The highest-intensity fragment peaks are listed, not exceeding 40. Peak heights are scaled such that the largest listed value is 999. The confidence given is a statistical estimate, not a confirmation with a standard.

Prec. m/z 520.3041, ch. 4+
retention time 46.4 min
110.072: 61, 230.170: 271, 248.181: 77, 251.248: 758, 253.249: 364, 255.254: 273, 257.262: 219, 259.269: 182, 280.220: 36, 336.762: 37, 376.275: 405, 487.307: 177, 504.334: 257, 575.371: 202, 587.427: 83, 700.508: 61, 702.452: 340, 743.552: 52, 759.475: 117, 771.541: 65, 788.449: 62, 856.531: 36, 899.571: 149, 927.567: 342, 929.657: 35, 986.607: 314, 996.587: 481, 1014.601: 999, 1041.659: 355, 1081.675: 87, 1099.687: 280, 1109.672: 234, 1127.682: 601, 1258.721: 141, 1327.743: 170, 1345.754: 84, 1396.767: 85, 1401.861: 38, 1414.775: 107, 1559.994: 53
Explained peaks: 230.17 -> cleaved tag | 376.28 -> y1+ | 487.31 -> y2-NH3+ | 504.33 -> y2+ | 575.37 -> y3+ | 587.43 -> b1+ | 702.45 -> b2+ | 759.48 -> b3+ | 856.53 -> b4+ | 899.57 -> a5+ | 927.57 -> b5+ | 986.61 -> a6+ | 996.59 -> b6-H2O+ | 1014.60 -> b6+ | 1099.69 -> a7+ | 1109.67 -> b7-H2O+ | 1127.68 -> b7+ | 1258.72 -> b8+ | 1327.74 -> b9-H2O+ | 1345.75 -> b9+ | 1414.78 -> b10-H2O+
Peptide call: (tmt)-K(tmt)DGPASLMSSAAQK(tmt) (0.99)
PTMs: a TMT 6/10/11-plex tag on the N-terminus, a TMT 6/10/11-plex tag on K1 and a TMT 6/10/11-plex tag on K14
Monoisotopic mass: 2077.1810 Da
Precursor mass error: +3.0 ppm
Share of listed intensity explained: 67%
Bonds covered: 12 of 13
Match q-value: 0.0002
Source protein: SMP domain-containing protein (KIW84_056654, A0A9D4WYV9)
Neutral mass: 2077.187 Da
Residues the ladder does not order: S10-A11

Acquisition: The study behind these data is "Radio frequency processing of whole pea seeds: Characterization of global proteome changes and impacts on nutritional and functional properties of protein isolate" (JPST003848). Material from Lathyrus oleraceus subsp. oleraceus was analysed. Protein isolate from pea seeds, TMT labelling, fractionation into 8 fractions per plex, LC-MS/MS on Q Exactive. Sample details: material: seed protein isolate. The proteins were cleaved with trypsin. Acquisition instrument: Q Exactive.